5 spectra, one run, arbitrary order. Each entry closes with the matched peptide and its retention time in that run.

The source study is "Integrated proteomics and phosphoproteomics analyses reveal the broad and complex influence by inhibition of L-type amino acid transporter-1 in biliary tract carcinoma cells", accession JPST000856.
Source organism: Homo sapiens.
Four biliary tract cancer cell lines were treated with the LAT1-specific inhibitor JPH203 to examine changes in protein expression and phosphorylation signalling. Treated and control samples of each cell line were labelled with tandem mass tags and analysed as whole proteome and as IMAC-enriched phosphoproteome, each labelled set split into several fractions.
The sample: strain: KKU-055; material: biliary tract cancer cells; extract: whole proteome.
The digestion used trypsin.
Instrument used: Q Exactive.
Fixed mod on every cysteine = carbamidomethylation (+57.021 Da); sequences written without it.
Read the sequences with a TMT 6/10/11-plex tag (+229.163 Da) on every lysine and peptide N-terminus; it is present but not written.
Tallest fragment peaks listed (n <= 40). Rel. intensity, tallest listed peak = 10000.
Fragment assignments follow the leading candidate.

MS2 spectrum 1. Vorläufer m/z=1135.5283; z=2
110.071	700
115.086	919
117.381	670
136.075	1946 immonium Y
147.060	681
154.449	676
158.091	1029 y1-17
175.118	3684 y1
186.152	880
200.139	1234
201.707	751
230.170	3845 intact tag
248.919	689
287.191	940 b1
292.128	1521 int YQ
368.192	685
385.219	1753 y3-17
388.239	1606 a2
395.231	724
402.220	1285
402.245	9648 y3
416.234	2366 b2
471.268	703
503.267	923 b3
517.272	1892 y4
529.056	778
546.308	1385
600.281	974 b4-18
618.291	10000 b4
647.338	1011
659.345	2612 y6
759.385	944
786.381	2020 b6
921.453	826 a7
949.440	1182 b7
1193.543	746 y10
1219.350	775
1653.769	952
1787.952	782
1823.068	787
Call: GESDPAYQQYQDAAN(+0.98)NLR, 0.99
Retention time: 80.3 min

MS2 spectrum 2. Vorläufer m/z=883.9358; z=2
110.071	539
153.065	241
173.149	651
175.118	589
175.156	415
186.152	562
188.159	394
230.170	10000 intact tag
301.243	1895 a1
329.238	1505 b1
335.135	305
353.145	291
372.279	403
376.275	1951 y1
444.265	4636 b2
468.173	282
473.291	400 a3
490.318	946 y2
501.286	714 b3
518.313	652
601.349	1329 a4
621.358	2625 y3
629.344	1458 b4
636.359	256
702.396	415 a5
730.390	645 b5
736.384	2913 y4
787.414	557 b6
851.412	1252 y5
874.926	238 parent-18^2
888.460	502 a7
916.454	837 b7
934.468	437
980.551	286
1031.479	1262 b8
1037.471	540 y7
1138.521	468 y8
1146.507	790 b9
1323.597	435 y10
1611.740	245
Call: VDGQTGEN(+0.98)DMNK, 0.99
Retention time: 63.1 min

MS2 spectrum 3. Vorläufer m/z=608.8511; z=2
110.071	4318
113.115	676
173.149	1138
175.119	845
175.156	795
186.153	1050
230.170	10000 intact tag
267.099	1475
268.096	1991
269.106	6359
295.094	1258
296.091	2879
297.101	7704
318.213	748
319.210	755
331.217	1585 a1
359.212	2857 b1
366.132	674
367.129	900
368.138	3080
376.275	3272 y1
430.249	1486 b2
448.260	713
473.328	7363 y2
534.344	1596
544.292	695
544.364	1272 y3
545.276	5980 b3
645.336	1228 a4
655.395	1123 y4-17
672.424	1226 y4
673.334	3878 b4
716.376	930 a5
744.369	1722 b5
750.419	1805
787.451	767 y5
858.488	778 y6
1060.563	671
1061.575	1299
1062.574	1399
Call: EAN(+0.98)QAPK, 0.99
Retention time: 45.3 min

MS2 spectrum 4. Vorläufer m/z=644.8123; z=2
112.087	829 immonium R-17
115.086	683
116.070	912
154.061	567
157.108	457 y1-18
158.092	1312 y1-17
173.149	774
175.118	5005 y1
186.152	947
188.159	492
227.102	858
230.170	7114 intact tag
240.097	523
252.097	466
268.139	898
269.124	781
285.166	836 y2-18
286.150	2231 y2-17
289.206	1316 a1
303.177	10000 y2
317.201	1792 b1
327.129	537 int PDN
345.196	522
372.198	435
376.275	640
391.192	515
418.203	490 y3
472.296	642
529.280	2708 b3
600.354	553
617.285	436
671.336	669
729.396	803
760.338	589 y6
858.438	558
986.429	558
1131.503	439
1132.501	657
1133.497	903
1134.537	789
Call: SPDNPMN(+0.98)QR, 0.99
Retention time: 48.5 min

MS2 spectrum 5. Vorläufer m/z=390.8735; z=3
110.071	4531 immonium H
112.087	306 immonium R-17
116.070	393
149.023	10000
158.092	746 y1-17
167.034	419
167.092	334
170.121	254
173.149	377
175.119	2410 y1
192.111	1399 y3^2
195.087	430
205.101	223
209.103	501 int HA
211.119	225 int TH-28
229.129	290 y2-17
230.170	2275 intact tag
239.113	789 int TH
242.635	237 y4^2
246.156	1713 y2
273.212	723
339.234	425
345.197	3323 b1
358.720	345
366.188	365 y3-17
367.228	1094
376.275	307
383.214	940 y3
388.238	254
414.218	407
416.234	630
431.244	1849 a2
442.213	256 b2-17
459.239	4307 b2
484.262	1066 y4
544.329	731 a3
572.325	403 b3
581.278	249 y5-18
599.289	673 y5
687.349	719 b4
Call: N(+0.98)NIDTHAR, 0.95
Retention time: 37.0 min